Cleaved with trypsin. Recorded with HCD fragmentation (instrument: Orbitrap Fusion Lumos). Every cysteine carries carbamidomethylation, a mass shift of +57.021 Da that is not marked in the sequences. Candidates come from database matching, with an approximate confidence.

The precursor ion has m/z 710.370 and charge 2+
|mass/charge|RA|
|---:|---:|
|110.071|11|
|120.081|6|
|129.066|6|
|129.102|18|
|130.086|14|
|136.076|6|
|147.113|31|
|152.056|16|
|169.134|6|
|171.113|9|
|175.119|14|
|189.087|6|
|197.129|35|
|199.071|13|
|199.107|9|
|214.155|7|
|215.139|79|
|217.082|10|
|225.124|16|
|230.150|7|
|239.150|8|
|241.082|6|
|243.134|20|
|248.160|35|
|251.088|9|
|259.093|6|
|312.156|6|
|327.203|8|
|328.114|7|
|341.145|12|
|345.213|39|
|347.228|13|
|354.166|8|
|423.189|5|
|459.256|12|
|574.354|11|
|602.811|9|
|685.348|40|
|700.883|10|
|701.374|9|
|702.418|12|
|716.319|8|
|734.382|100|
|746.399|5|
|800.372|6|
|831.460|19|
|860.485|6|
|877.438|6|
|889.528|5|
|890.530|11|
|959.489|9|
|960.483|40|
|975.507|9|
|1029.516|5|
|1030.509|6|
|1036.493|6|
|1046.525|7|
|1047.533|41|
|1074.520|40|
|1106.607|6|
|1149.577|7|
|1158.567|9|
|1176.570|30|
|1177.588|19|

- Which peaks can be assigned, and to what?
  147.113 → y(1) +K
248.160 → y(2) +T
347.228 → y(3) +V
831.460 → y(7)
230.150 → b(2) +KT
129.102 → y(1)-18
130.086 → y(1)-17

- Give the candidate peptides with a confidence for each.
  KTTEENQELVTK
ID confidence: fairly confident, 95%
Likely also present: VRYSLDPENPTK, 2+, precursor 709.87. Ions: y(3) 345.213, y(4) 459.256, y(6) 685.348, b(6) 734.382, b(8) 960.483, b(9) 1074.520